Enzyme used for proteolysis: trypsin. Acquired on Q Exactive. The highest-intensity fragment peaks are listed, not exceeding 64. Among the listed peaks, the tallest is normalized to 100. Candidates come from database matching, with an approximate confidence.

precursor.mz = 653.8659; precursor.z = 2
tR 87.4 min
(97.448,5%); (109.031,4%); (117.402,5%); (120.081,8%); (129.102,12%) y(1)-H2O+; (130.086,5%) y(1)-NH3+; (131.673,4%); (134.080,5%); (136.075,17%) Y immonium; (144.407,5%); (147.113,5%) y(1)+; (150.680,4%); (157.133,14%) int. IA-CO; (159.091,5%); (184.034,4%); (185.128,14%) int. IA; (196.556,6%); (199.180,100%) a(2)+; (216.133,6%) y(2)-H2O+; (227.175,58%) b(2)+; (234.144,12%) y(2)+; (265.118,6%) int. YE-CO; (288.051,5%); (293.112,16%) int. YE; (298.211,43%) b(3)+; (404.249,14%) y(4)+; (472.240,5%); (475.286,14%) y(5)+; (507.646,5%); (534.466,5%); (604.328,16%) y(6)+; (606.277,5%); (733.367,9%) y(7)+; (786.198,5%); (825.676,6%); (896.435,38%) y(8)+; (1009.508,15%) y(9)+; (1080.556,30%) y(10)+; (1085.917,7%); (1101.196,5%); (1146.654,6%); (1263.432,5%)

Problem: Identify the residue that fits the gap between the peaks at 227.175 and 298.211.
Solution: With a residue mass of 71.037, alanine (A) matches the gap of 71.036.

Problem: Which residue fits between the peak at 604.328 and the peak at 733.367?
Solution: A difference of 129.039 is observed; it matches glutamate (E), residue mass 129.043.

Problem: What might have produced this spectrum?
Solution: LIALYEEAGISK (0.99)

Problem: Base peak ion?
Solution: mz=199.180; ion=a(2)+; description=the first 2 residues (LI), charge 1+, minus CO

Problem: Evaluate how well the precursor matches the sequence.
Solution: theoretical_mz=653.8663; error=-0.6 ppm.